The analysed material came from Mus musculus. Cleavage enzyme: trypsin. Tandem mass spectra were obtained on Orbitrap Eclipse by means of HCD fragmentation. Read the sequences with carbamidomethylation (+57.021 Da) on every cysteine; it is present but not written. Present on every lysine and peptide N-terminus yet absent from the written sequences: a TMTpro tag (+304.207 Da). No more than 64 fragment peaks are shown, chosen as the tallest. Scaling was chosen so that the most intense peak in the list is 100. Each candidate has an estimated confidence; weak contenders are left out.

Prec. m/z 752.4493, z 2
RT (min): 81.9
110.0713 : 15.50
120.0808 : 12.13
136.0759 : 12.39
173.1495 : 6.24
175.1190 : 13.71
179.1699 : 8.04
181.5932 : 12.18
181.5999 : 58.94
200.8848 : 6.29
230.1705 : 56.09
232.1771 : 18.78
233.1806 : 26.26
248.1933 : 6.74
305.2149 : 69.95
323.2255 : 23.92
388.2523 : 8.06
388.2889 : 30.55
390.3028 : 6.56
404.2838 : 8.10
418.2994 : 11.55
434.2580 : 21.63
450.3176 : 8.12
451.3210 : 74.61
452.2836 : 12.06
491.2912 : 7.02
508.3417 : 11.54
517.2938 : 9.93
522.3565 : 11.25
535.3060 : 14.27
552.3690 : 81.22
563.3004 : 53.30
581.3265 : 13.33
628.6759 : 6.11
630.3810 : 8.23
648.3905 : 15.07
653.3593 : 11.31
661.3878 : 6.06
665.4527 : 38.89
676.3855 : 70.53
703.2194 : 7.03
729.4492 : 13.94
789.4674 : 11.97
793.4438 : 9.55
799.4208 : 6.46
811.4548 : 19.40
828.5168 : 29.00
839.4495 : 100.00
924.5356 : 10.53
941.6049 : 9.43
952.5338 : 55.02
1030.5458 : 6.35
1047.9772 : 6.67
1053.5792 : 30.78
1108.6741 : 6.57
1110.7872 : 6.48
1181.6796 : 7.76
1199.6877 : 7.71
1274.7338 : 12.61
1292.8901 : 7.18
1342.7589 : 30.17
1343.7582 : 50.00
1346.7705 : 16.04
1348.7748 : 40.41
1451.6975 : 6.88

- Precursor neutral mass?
  It is 1502.884 Da, since (m/z − 1.00728) × 2 gives that value.

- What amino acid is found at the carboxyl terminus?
  K, that is, lysine.

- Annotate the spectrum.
  451.3210 y1 +K, 552.3690 y2 +T, 665.4527 y3 +I, 828.5168 y4 +Y, 941.6049 y5 +L, 434.2580 b1 +T[+27.9949], 563.3004 b2 +E, 676.3855 b3 +L, 839.4495 b4 +Y, 952.5338 b5 +I, 1053.5792 b6 +T, 535.3060 a2, 648.3905 a3, 811.4548 a4, 924.5356 a5, 491.2912 int LYIT, 136.0759 Y immonium, 305.2149 whole tag

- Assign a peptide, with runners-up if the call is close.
  T[+27.9949]ELYITK
Probability correct: 90%

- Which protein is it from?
  11-beta-hydroxysteroid dehydrogenase 1 (Hsd11b1, P50172), residues 199 to 205.

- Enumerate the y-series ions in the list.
  y1, y2, y3, y4 and y5.